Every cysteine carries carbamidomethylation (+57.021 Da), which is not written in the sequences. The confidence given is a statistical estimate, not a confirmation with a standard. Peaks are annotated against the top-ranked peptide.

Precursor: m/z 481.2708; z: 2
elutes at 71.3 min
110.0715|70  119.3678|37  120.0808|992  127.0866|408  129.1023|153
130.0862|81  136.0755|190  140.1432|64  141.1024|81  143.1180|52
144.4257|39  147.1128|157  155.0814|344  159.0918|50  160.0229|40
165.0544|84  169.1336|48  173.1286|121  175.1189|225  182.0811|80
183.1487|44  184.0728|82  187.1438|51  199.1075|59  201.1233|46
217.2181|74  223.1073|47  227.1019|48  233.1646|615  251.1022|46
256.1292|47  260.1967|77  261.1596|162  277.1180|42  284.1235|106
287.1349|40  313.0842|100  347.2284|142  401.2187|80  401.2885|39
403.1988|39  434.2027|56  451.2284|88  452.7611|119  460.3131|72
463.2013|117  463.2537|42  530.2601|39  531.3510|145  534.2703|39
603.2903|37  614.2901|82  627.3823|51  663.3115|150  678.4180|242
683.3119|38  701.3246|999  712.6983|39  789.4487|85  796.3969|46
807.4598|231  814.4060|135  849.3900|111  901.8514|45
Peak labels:
| m/z | ion |
|---|---|
| 147.1128 | y1 +K |
| 260.1967 | y2 +I |
| 347.2284 | y3 +S |
| 460.3131 | y4 +L |
| 531.3510 | y5 +A |
| 678.4180 | y6 +F |
| 807.4598 | y7 +E |
| 452.7611 | y8++ +P |
| 155.0814 | b2 +GP |
| 284.1235 | b3 +E |
| 129.1023 | y1-H2O |
| 130.0862 | y1-NH3 |
| 789.4487 | y7-H2O |
| 127.0866 | a2 |
| 256.1292 | a3 |
| 120.0808 | Imm-F |
Potential peptides: {"GPEFALSIK": "99%"}
Intensity explained: 41%; From protein: phenylalanine--tRNA ligase (A0A0F7SWM0); Protein positions: 189-197; Taxon: Phaffia rhodozyma

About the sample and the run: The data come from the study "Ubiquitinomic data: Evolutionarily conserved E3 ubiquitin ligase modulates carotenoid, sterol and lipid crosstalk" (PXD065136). The sample analysed here came from Phaffia rhodozyma. Sample conditions: strain: CBS 6938; material: cells; time: 12 h culture; extract: K-ε-GG ubiquitin remnant peptide enrichment. enzyme=trypsin. Note that the data were acquired on Q Exactive HF-X with HCD fragmentation.